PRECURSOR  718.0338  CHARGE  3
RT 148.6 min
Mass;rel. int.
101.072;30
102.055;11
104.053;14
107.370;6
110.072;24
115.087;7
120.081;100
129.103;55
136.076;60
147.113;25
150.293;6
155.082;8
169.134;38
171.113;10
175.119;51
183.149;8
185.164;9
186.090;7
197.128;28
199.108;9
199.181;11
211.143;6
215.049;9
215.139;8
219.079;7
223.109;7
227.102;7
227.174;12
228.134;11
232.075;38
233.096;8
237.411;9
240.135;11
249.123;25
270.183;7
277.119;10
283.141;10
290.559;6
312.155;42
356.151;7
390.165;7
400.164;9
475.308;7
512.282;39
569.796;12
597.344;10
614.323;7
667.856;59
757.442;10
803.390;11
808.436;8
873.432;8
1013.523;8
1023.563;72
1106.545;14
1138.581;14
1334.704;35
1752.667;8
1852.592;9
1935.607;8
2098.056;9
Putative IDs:
- AC(cam)VSMLGVPVDPDTLHATLR | 0.90
PTMs: carbamidomethylation on C2 | Formula: C92H154N26O29S2 | Monoisotopic mass: 2151.0816 Da | Matched intensity: 39% | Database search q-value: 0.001 | Organism: Homo sapiens | Observed mass: 2151.080 Da
Fragment annotation: 1023.563 y9+ | 667.856 y12++ | 175.119 y1+ | 312.155 int PVD | 512.282 y9++ | 232.075 b2+ | 1334.704 y12+ | 110.072 Imm-H | 104.053 Imm-M | 1138.581 y10+ | 569.796 y10++ | 597.344 y5+ | 400.164 b4-H2O+ | 873.432 b17-H2O++ | 270.183 int LGV

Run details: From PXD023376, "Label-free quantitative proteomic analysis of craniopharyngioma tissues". This one is from Homo sapiens. Label-free proteomic comparison of the two craniopharyngioma subtypes, adamantinomatous (ACP) and papillary (PCP), using frozen tumor tissue. Six ACP and six PCP tumors were each analysed by single-run LC-MS/MS to find subtype-associated protein changes. Sample details: material: tumor tissue; clinical group: adamantinomatous craniopharyngioma. Proteins were digested with trypsin. Peptides were fragmented with HCD and the spectra were recorded on Q Exactive Plus.